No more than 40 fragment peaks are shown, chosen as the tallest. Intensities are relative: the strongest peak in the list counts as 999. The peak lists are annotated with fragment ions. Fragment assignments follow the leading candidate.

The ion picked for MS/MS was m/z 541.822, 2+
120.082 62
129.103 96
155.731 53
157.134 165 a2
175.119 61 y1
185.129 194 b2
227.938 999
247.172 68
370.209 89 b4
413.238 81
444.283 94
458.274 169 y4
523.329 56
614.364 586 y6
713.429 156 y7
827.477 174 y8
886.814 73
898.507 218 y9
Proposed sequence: ALANVGVSVPR
Probability correct: 99%
PTMs: none
Elemental formula: C47H83N15O14
Monoisotopic mass: 1081.6244 Da
Intensity explained: 53%
Bond coverage: 6 of 10
Measured neutral mass: 1081.629 Da
Residues the ladder does not order: A1-L2, G6-V7, S8-P10

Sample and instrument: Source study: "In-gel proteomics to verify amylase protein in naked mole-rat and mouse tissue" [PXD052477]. The study covers Mus musculus and Heterocephalus glaber. Sample details: extract: in-gel tryptic digest. The proteins underwent trypsin digestion. The instrument in this experiment was Orbitrap Exploris 480; ions were fragmented by HCD.